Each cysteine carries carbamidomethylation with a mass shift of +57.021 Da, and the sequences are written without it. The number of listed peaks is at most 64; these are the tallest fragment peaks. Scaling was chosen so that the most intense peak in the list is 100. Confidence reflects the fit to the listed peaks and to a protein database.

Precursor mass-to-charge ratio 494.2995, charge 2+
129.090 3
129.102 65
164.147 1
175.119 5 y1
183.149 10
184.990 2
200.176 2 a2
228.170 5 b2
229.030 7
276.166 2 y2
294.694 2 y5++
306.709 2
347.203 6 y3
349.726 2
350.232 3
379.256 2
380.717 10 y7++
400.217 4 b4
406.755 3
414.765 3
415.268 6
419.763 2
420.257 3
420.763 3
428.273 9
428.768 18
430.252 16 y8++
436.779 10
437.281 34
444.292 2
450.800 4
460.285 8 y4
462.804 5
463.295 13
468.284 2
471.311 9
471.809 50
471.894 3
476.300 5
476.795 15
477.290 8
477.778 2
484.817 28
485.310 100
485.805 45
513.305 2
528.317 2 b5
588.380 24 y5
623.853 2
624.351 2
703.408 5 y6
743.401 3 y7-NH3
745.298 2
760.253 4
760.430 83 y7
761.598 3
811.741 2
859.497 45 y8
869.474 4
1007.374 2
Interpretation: KVGDKIATR
Conf.: 0.99
Modifications: none
Cleavages seen: 8 of 8
Source protein: Transketolase (TKT, P29401)
Position in protein: 310-318

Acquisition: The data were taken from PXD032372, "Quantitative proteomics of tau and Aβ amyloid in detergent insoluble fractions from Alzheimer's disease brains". Sample species: Homo sapiens. Sample details: material: frontal cortex; clinical group: Alzheimer's disease. Proteins were proteolysed with Lys-N. MS instrument: Orbitrap Eclipse | fragmentation: HCD.